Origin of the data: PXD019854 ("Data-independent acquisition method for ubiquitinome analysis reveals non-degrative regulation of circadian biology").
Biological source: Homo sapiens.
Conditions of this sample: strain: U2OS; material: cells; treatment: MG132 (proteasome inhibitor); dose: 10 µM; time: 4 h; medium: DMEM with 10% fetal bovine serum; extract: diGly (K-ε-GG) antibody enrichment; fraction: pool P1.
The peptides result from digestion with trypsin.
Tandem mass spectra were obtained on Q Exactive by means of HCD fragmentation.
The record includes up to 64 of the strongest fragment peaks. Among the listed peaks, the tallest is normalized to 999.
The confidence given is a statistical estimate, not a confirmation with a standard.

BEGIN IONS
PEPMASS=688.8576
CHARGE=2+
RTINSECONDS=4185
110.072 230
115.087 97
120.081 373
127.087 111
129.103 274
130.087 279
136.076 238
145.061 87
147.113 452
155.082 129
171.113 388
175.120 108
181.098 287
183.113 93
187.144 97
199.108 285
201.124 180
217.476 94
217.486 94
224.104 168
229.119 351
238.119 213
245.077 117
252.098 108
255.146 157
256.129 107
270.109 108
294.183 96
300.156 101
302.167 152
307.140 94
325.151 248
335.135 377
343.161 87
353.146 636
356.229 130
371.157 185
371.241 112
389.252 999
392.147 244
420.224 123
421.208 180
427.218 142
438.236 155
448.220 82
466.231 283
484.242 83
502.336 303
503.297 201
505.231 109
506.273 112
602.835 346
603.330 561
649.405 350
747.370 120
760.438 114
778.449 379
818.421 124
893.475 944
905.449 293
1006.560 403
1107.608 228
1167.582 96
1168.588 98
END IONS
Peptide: DGPTLDEFLK[+114.0429]K
Match probability: 0.99
PTMs: a diglycine remnant of ubiquitin on K10
Chemical formula: C61H97N15O21
Calculated mass: 1375.6983 Da
From protein: Protein NYNRIN (NYNRIN, Q9P2P1)
Order not fixed by the main ion series: D1-G2
Ion assignments:
  120.081 immonium F
  127.087 internal GP-28
  129.103 y1-18
  130.087 y1-17
  145.061 a2
  147.113 y1
  155.082 internal GP
  171.113 internal PT-28
  181.098 internal PT-18
  199.108 internal PT
  201.124 internal LD-28
  229.119 internal LD
  238.119 internal GPT-18
  245.077 internal DE
  252.098 b3-18
  256.129 internal GPT
  270.109 b3
  343.161 a4
  353.146 b4-18
  356.229 internal LK[+114.0429]
  371.157 b4
  371.241 y2-18
  389.252 y2
  392.147 internal DEF
  427.218 internal PTLD
  438.236 y6-18^2
  466.231 b5-18
  484.242 b5
  502.336 y3
  503.297 internal FLK[+114.0429]
  505.231 internal LDEF
  602.835 y9^2
  649.405 y4
  760.438 y5-18
  778.449 y5
  893.475 y6
  1006.560 y7
  1107.608 y8